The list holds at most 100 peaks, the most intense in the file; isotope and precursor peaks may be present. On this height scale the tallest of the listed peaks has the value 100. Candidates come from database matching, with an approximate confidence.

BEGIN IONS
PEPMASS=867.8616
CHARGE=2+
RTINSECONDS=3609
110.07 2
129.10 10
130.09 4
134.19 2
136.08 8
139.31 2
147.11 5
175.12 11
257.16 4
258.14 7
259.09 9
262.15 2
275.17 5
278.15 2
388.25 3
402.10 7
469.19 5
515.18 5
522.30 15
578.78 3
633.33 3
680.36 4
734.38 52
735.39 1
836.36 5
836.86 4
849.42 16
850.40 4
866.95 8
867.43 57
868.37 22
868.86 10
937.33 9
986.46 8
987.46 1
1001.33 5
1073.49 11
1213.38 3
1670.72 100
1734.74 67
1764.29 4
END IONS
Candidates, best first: {"C(pyrocam)EELM(ox)SHDPDYAIR": 0.70}
Precursor neutral mass: 1733.709 Da
Assigned peaks:
* 734.38 = y6
* 849.42 = y7
* 522.30 = y4
* 175.12 = y1
* 1073.49 = y9
* 937.33 = b8-CH4SO
* 986.46 = y8
* 136.08 = immonium Y
* 402.10 = b3
* 515.18 = b4
* 1001.33 = b8
* 110.07 = immonium H
* 987.46 = y8 isotope

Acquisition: The biological material was derived from Drosophila melanogaster. Experimental condition: strain: w1118; material: sperm from seminal vesicles; time: 7 days old; medium: cornmeal medium. Peptides were produced with trypsin as the protease. Data acquired on Q Exactive.